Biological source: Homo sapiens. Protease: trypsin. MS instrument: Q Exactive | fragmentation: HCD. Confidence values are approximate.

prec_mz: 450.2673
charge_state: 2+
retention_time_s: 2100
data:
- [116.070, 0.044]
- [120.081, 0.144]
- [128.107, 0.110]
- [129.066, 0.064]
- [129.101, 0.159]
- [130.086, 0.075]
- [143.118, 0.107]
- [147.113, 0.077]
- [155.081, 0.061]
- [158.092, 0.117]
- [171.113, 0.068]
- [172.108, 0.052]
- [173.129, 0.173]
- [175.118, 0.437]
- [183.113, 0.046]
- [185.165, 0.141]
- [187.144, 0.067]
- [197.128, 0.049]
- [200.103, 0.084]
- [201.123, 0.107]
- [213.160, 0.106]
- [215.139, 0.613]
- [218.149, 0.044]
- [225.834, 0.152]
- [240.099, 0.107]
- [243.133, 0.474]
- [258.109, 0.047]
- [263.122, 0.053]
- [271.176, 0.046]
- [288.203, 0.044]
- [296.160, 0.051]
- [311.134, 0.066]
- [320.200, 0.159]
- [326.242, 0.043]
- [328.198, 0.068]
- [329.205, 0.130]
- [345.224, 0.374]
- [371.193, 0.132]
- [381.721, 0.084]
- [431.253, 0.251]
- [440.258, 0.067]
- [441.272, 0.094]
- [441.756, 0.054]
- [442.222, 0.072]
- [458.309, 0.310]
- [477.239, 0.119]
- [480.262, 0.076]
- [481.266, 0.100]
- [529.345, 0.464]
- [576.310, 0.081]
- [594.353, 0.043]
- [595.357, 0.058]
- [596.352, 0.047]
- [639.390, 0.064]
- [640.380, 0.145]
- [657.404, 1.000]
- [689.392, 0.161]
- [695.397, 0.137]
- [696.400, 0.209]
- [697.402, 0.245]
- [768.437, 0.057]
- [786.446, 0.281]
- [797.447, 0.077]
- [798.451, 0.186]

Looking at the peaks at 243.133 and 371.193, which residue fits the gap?
The distance between the peaks is 128.060, which fits the residue mass of glutamine (Q), 128.059.

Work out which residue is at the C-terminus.
Arginine, written R.

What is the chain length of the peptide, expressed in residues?
8 residues in total.

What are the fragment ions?
175.12 (y1) | 288.20 (y2) | 345.22 (y3) | 458.31 (y4) | 529.35 (y5) | 657.40 (y6) | 329.21 (y6^2+) | 786.45 (y7) | 243.13 (b2) | 371.19 (b3) | 158.09 (y1-NH3) | 271.18 (y2-NH3) | 328.20 (y3-NH3) | 640.38 (y6-NH3) | 768.44 (y7-H2O) | 215.14 (a2) | 441.76 (prec-NH3^2+) | 143.12 (int LG-CO) | 171.11 (int LG) | 172.11 (int QA-CO) | 200.10 (int QA) | 240.10 (int EQ-H2O) | 258.11 (int EQ)

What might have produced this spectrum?
LEQALGIR
Match probability: 0.99